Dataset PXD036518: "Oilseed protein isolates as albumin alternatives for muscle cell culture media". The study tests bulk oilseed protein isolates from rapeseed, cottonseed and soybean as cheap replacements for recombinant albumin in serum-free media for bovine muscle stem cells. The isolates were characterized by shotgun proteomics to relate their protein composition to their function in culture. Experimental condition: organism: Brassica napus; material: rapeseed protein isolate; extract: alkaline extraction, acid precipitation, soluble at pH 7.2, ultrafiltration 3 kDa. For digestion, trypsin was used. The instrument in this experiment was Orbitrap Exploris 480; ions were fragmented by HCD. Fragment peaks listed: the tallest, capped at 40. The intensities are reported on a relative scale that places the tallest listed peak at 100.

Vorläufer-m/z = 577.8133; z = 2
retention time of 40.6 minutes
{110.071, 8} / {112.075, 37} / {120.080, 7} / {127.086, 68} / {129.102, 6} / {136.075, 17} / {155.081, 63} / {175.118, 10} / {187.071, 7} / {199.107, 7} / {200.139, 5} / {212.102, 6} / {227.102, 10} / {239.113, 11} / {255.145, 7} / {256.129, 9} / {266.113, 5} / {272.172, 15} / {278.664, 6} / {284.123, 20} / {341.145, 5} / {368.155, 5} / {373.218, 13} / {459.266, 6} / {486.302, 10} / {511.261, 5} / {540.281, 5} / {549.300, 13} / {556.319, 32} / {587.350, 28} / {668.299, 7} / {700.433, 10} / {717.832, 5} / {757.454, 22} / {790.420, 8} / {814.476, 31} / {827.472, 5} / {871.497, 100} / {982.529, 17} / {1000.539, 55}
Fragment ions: 175.118: y(1) +R, 272.172: y(2) +P, 373.218: y(3) +T, 486.302: y(4) +L, 587.350: y(5) +T, 700.433: y(6) +L, 757.454: y(7) +G, 814.476: y(8) +G, 871.497: y(9) +G, 1000.539: y(10) +E, 549.300: y(11)^2 +P, 155.081: b(2) +GP, 284.123: b(3) +E, 341.145: b(4) +G, 255.145: y(2)-NH3, 982.529: y(10)-H2O, 266.113: b(3)-H2O, 127.086: a(2), 256.129: a(3), 187.071: internal EG, 199.107: internal TP, 227.102: internal PE
Top candidate: GPEGGGLTLTPR (confidence 99%)
Molecular formula: C49H83N15O17
Mass error: +2.5 ppm
Intensity explained: 74%
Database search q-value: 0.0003
Precursor neutral mass: 1153.612 Da
Order taken from the database: none